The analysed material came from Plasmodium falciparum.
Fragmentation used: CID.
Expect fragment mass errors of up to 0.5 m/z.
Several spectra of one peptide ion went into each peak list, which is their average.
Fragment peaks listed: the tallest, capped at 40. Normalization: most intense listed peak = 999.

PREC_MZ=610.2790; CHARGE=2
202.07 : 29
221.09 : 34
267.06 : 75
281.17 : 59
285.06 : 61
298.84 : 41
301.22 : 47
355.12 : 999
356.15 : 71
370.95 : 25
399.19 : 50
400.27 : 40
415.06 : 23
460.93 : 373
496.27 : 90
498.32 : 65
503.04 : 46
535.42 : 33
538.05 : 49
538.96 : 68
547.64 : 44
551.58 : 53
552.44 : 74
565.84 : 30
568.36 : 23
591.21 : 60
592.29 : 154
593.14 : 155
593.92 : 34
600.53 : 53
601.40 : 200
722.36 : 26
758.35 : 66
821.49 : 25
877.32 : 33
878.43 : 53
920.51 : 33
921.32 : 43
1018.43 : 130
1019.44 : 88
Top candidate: SNPYFIVGS(+79.97)R
Posterior probability: 99%
Modifications: phosphorylation on S9
Calculated mass: 1218.5434 Da
Share of listed intensity explained: 46%
Annotation:
- 460.93: y8-H3PO4++
- 601.40: prec-H2O++
- 593.14: y5-H2O
- 592.29: b5-NH3
- 1018.43: y8
- 1019.44: y8 isotope
- 758.35: y6
- 498.32: y4
- 591.21: b5-H2O
- 281.17: b3-H2O
- 878.43: b8
- 399.19: y3
- 301.22: y3-H3PO4
- 921.32: y7
- 400.27: y4-H3PO4
- 920.51: y8-H3PO4
- 202.07: b2
- 722.36: b6
- 821.49: b7